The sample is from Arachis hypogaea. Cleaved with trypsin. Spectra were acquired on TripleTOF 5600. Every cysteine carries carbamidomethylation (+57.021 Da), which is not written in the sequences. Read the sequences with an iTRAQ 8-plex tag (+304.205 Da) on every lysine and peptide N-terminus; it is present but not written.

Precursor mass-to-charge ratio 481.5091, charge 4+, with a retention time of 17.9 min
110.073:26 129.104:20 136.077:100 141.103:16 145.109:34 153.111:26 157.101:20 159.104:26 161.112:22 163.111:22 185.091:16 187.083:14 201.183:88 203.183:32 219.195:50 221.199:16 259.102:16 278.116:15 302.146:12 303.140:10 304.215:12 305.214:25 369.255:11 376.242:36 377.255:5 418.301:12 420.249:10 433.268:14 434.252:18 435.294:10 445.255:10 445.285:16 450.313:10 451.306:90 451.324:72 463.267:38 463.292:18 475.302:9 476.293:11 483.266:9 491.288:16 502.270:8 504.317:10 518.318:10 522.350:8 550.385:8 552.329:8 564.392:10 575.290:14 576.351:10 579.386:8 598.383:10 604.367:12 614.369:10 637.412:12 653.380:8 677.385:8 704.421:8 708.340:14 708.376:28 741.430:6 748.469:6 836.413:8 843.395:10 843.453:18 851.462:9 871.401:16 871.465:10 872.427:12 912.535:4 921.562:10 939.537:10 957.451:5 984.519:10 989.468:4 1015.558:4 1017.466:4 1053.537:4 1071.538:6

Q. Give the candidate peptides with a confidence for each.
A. ASMGGYISSQSVK, 99%

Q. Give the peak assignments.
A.
  451.32 y1 +K
  550.39 y2 +V
  637.41 y3 +S
  939.54 y6 +SSQ
  376.24 b1 +A
  708.38 b5
  984.52 b7 +YI
  1071.54 b8 +S
  1053.54 b8-H2O
  435.29 a2
  136.08 imm. Y
  305.21 intact tag